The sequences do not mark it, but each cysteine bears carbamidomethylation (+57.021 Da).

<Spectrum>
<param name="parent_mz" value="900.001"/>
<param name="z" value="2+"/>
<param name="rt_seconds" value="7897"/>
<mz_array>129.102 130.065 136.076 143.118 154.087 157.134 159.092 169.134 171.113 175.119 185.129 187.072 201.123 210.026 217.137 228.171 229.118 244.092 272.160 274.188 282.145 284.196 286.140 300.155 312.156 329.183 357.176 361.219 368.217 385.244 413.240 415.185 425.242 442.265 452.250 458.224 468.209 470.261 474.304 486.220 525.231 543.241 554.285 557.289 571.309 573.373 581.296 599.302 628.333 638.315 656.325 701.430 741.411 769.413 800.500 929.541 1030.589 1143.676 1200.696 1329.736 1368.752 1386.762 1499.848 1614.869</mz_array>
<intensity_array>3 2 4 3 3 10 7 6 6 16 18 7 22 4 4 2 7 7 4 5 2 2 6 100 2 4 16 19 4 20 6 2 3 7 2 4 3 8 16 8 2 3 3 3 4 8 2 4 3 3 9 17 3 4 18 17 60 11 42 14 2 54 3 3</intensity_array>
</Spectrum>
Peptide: LADIGEGITEVQVLSVR (secure, 99%)
PTMs: none; Formula: C78H135N21O27; Calculated mass: 1797.9836 Da; Matched intensity: 89%; Cleavages seen: 15 of 16; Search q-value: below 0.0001; Protein match: Dihydrolipoamide acetyltransferase component of pyruvate dehydrogenase complex (LtaPh_0501900, A0A640K9E7); Position in protein: 52-68; Species: Leishmania tarentolae; Observed mass: 1797.987 Da
Fragment ions:
143.118  int IG-CO
157.134  a2
171.113  int IG
175.119  y1
185.129  b2
187.072  int AD
201.123  int LS
229.118  int DI
244.092  int GEG
272.160  a3
274.188  y2
282.145  b3-H2O
286.140  int DIG
300.155  b3
357.176  int EVQ
361.219  y3
385.244  a4
413.240  b4
415.185  int DIGE
442.265  a5
452.250  b5-H2O
458.224  int TEVQ
470.261  b5
474.304  y4
571.309  a6
573.373  y5
581.296  b6-H2O
599.302  b6
628.333  a7
638.315  b7-H2O
656.325  b7
701.430  y6
741.411  a8
769.413  b8
800.500  y7
929.541  y8
1030.589  y9
1143.676  y10
1200.696  y11
1329.736  y12
1368.752  y13-H2O
1386.762  y13
1499.848  y14
1614.869  y15

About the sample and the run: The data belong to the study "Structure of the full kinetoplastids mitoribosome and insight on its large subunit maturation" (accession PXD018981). The study's record names Leishmania tarentolae and Trypanosoma cruzi cruzi. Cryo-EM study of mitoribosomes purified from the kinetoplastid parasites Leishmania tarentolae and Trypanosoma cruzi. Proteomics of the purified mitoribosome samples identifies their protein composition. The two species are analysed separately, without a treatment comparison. For digestion, trypsin was used. These are HCD spectra acquired on Q Exactive.